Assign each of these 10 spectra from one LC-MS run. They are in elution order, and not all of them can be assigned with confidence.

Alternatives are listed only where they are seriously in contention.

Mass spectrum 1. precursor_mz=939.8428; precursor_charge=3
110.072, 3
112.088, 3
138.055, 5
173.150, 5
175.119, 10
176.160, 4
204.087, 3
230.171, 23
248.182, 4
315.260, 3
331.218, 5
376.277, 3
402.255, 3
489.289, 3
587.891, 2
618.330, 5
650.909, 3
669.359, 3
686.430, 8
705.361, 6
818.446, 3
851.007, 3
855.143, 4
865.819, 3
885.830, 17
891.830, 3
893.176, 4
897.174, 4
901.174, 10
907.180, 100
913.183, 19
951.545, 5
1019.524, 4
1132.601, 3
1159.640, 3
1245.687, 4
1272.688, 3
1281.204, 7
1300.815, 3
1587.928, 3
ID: [TMT6plex]-TASESISNLSEAGS[Phospho]VK[TMT6plex]K[TMT6plex]GER
Posterior probability: 0.99
Alternatives: none
PTMs: a TMT 6/10/11-plex tag on the N-terminus, phosphorylation on S14, a TMT 6/10/11-plex tag on K16 and a TMT 6/10/11-plex tag on K17
Elemental formula: C107[13C]12H205N29[15N]3O43P
Theoretical neutral mass: 2816.4890 Da
Share of listed intensity explained: 64%
Fragment ions:
112.088	immonium R-NH3
175.119	y1
230.171	intact tag
331.218	b1
402.255	b2
489.289	b3
587.891	y6^2
618.330	b4
650.909	y8-H3PO4^2
686.430	y9-H3PO4^2
705.361	b5
818.446	b6
851.007	y12-H3PO4^2
907.180	parent-H3PO4^3
951.545	y14-H3PO4^2
1019.524	b8
1132.601	b9
1159.640	y18-H3PO4^2
1300.815	y8-H3PO4
1587.928	y11-H3PO4

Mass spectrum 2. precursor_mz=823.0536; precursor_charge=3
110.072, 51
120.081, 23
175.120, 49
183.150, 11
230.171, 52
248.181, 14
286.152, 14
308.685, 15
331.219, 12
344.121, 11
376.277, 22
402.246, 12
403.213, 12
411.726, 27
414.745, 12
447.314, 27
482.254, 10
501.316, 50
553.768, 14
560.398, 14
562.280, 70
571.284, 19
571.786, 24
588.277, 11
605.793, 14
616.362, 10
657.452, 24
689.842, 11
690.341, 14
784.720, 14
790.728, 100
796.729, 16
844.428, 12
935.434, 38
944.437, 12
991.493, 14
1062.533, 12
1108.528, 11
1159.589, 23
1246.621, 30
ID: [TMT6plex]-ETRHS[Phospho]WDSPAFNNDVVQR
Posterior probability: 0.95
Alternatives: none
PTMs: a TMT 6/10/11-plex tag on the N-terminus and phosphorylation on S5
Elemental formula: C100[13C]4H157N31[15N]O36P
Theoretical neutral mass: 2466.1280 Da
Share of listed intensity explained: 59%
Fragment ions:
110.072	immonium H
120.081	immonium F
175.120	y1
230.171	intact tag
286.152	y2-NH3
308.685	b3^2
331.219	a1
344.121	internal NND
402.246	y3
411.726	b5-H3PO4^2
501.316	y4
562.280	b7-H3PO4^2
571.786	y10-NH3^2
605.793	b8-H3PO4^2
616.362	b3
689.842	b10-H3PO4^2
690.341	b10-H3PO4^2 13C
844.428	y7
991.493	y8
1062.533	y9
1159.589	y10
1246.621	y11

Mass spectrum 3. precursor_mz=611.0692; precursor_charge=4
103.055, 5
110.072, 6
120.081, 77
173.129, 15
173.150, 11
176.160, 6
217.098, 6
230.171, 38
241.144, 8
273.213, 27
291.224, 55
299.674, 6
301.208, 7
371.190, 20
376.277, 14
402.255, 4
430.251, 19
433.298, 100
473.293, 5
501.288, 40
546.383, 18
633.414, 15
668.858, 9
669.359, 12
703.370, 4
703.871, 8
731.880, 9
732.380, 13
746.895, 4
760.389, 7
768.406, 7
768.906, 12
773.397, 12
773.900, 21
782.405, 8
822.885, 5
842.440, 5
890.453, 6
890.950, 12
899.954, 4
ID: [TMT6plex]-AEAPPLQREDS[Phospho]GTFSLGK[TMT6plex]
Posterior probability: 0.95
Alternatives: [TMT6plex]-AEAPPLQREDSGT[Phospho]FSLGK[TMT6plex] (0.05)
PTMs: a TMT 6/10/11-plex tag on the N-terminus, phosphorylation on S11 and a TMT 6/10/11-plex tag on K18
Elemental formula: C98[13C]8H172N25[15N]2O36P
Theoretical neutral mass: 2440.2405 Da
Share of listed intensity explained: 67%
Fragment ions, taking the likeliest candidate:
120.081	immonium F
230.171	intact tag
273.213	a1
301.208	b1
376.277	y1
402.255	a2
430.251	b2
433.298	y2
473.293	a3
501.288	b3
546.383	y3
633.414	y4
668.858	b10^2
669.359	b10^2 13C
703.370	b11-H3PO4^2
731.880	b12-H3PO4^2
732.380	b12-H3PO4^2 13C
768.406	y12-H3PO4^2
768.906	y12-H3PO4^2 13C
782.405	b13-H3PO4^2
822.885	b13-NH3^2

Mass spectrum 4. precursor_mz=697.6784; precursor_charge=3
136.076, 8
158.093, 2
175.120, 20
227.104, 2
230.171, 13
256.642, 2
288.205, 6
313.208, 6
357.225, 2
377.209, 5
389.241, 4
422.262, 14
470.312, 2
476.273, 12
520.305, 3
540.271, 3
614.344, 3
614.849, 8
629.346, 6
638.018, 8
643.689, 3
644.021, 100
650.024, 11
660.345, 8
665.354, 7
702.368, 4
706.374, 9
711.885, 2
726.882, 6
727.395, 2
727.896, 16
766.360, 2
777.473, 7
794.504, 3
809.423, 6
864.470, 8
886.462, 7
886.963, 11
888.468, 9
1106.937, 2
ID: [TMT6plex]-M[Oxidation]YPESTTGSPARLS[Phospho]LR
Posterior probability: 0.90
Alternatives: [TMT6plex]-M[Oxidation]YPESTTGS[Phospho]PARLSLR (0.05)
PTMs: a TMT 6/10/11-plex tag on the N-terminus, oxidation on M1 and phosphorylation on S14
Elemental formula: C83[13C]4H145N23[15N]O31PS
Theoretical neutral mass: 2090.0070 Da
Share of listed intensity explained: 28%
Fragment ions, taking the likeliest candidate:
136.076	immonium Y
158.093	y1-NH3
175.120	y1
230.171	intact tag
288.205	y2
357.225	y3-H3PO4
377.209	b1
470.312	y4-H3PO4
476.273	b2-CH4SO
520.305	y10-H3PO4^2
540.271	b2
614.344	y12-H3PO4^2
702.368	b4-CH4SO
706.374	y5-H2O
727.395	y14-H3PO4^2
766.360	b4
794.504	y7-H3PO4

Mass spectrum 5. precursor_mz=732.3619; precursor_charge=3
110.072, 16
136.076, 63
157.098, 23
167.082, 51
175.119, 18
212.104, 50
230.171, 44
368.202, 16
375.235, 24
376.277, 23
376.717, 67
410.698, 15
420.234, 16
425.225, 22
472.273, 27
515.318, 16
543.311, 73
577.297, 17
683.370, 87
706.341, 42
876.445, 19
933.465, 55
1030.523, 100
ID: [TMT6plex]-QNAAS[Phospho]PSLSPGGLESDLSR
Posterior probability: 0.85
Alternatives: [TMT6plex]-QNAASPSLS[Phospho]PGGLESDLSR (0.10)
PTMs: a TMT 6/10/11-plex tag on the N-terminus and phosphorylation on S5
Elemental formula: C85[13C]4H149N25[15N]O36P
Theoretical neutral mass: 2194.0470 Da
Share of listed intensity explained: 65%
Fragment ions, taking the likeliest candidate:
175.119	y1
212.104	internal PGG
230.171	intact tag
375.235	y3
472.273	b2
515.318	a3
543.311	b3
577.297	y5
683.370	b5-H3PO4
706.341	y6
876.445	y8
933.465	y9
1030.523	y10

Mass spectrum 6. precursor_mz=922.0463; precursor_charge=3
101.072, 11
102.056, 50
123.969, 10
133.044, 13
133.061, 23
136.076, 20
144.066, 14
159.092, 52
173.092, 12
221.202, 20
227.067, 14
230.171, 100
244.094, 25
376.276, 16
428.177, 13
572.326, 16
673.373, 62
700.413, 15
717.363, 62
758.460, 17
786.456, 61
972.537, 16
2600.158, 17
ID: [TMT6plex]-DNLTLWTS[Phospho]DSAGEEC[Carbamidomethyl]DAAEGAEN
Posterior probability: 0.20
Alternatives: [TMT6plex]-DNLTLWTSDS[Phospho]AGEEC[Carbamidomethyl]DAAEGAEN (0.20); [TMT6plex]-DNLTLWT[Phospho]SDSAGEEC[Carbamidomethyl]DAAEGAEN (0.15)
Fragment ions, taking the likeliest candidate:
102.056	immonium E
133.044	immonium C(cam)
133.061	y1
159.092	immonium W
230.171	intact tag
244.094	y2-H2O
572.326	b3
673.373	b4
758.460	a5
786.456	b5
972.537	b6

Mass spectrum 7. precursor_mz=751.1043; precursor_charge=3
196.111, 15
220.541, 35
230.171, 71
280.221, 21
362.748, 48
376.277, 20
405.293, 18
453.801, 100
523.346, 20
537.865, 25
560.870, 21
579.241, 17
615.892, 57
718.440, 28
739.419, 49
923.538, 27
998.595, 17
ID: [TMT6plex]-K[TMT6plex]HIS[Phospho]PVQALSEFK[TMT6plex]
Posterior probability: 0.99
Alternatives: none
PTMs: a TMT 6/10/11-plex tag on the N-terminus, a TMT 6/10/11-plex tag on K1, phosphorylation on S4 and a TMT 6/10/11-plex tag on K13
Elemental formula: C92[13C]12H171N21[15N]3O28P
Theoretical neutral mass: 2250.2746 Da
Share of listed intensity explained: 71%
Fragment ions:
230.171	intact tag
362.748	b2^2
376.277	y1
453.801	b4-H3PO4^2
523.346	y2
615.892	b7-H3PO4^2
718.440	parent-H3PO4^3
739.419	y4
923.538	y6

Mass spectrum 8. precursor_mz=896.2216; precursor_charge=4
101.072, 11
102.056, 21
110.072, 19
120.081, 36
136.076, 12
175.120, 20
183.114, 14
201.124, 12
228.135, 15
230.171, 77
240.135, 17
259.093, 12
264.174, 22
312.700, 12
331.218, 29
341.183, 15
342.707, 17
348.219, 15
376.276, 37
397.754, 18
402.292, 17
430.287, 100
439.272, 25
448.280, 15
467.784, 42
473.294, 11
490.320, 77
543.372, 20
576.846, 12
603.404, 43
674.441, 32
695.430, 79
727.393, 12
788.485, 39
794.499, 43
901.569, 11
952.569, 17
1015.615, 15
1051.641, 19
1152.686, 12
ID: [TMT6plex]-TVPPAVTGVTFLS[Phospho]GGQSEEEASINLNAINK[TMT6plex]
Posterior probability: 0.30
Alternatives: [TMT6plex]-TVPPAVTGVTFLSGGQS[Phospho]EEEASINLNAINK[TMT6plex] (0.30); [TMT6plex]-TVPPAVTGVTFLSGGQSEEEAS[Phospho]INLNAINK[TMT6plex] (0.25)
Fragment ions, taking the likeliest candidate:
101.072	immonium Q
102.056	immonium E
120.081	immonium F
183.114	internal VT-H2O
201.124	internal VT
228.135	internal IN
230.171	intact tag
259.093	internal EE
331.218	b1
376.276	y1
402.292	a2
430.287	b2
473.294	y2-NH3
490.320	y2
603.404	y3
674.441	y4
695.430	b5
788.485	y5
794.499	b6
901.569	y6
952.569	b8
1015.615	y7
1051.641	b9
1152.686	b10

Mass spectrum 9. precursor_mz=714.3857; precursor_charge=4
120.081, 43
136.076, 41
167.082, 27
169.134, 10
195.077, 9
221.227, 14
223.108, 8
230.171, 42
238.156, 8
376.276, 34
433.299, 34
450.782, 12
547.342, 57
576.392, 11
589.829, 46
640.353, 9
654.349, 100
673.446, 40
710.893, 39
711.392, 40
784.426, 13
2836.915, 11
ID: [TMT6plex]-DK[TMT6plex]PTYDEIFYTLS[Phospho]PVNGK[TMT6plex]
Posterior probability: 0.65
Alternatives: [TMT6plex]-DK[TMT6plex]PTYDEIFY[Phospho]TLSPVNGK[TMT6plex] (0.15); [TMT6plex]-DK[TMT6plex]PTYDEIFYT[Phospho]LSPVNGK[TMT6plex] (0.10)
Fragment ions, taking the likeliest candidate:
120.081	immonium F
136.076	immonium Y
230.171	intact tag
376.276	y1
433.299	y2
450.782	b4^2
547.342	y3
589.829	b6^2
654.349	b7^2
710.893	b8^2
711.392	b8^2 13C
784.426	b9^2

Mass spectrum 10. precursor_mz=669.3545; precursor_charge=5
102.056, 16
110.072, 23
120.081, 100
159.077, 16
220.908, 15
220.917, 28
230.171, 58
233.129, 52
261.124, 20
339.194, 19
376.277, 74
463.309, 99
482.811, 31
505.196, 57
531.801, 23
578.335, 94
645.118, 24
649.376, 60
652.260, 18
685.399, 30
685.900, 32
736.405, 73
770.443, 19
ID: [TMT6plex]-VLS[Phospho]PLRSPPLLGSESPYEDFLSADSK[TMT6plex]
Posterior probability: 0.65
Alternatives: [TMT6plex]-VLSPLRS[Phospho]PPLLGSESPYEDFLSADSK[TMT6plex] (0.25)
Fragment ions, taking the likeliest candidate:
102.056	immonium E
120.081	immonium F
159.077	internal SA
230.171	intact tag
233.129	internal PY-CO
261.124	internal PY
376.277	y1
463.309	y2
482.811	b7-H3PO4^2
505.196	internal PYED
531.801	b7^2
578.335	y3
649.376	y4
652.260	internal PYEDF
685.399	b10^2
685.900	b10^2 13C
736.405	y5
770.443	b12^2

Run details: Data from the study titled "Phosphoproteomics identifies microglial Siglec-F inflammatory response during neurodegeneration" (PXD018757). Organism(s): Mus musculus. Conditions of this sample: method: TMT labelled, phosphopeptide enrichment, LC-MS/MS. Peptides were produced with trypsin as the protease. Peptide fragmentation: HCD.